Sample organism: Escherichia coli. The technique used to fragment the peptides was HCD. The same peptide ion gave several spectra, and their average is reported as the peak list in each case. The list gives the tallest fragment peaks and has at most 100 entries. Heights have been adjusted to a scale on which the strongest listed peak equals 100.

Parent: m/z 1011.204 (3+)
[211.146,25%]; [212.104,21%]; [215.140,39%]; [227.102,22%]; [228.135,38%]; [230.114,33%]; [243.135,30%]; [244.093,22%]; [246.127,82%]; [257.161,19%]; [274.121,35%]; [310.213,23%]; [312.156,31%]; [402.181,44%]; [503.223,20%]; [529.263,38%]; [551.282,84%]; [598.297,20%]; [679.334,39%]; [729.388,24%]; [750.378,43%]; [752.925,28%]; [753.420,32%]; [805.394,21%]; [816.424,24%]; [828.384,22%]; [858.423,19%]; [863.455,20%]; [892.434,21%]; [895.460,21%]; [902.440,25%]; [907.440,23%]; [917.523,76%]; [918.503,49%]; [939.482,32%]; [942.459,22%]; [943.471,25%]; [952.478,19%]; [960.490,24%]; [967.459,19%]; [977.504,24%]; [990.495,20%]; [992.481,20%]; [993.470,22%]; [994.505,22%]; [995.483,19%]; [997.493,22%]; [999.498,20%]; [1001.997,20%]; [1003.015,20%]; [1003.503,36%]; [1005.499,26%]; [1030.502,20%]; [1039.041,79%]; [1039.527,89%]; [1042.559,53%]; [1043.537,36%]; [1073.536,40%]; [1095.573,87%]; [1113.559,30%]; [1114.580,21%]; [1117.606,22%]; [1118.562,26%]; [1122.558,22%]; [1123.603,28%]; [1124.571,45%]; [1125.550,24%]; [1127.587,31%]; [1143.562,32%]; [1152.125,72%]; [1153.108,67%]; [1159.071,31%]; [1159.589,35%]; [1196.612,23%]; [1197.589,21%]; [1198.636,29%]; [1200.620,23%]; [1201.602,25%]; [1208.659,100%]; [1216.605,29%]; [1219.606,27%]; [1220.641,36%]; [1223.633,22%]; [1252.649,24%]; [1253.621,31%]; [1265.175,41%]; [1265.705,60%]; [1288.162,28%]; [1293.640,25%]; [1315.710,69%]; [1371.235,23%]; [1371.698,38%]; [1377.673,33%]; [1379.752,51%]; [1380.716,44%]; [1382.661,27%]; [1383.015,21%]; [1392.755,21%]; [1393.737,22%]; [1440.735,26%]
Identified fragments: 551.28 y5, 679.33 y7 +GA, 750.38 y8 +A, 863.46 y9 +I, 977.50 y10 +N, 1124.57 y11 +F, 1253.62 y12 +E, 1152.13 y22(2+), 1208.66 y23(2+) +L, 1265.18 y24(2+) +L, 1315.71 y25(2+) +T, 503.22 b5, 729.39 b7 +LL, 1198.64 b11, 960.49 y10-NH3, 1143.56 y22-NH3(2+), 598.30 b6-H2O, 939.48 b9-H2O, 1196.61 b23-H2O(2+), 1005.50 precursor-NH3(3+)
Call: DGQTTLLDLKLPALDLAEFNIAGAPGYSK
Confidence: good, 90%
Mods: none | Formula: C137H219N33O44 | Theoretical neutral mass: 3030.5914 Da | Explained intensity: 24% | Bond coverage: 12 of 28 | Species: Escherichia coli | Order not fixed by the main ion series: D1-T4, D8-L11, P12-A17, G23-A24, P25-K29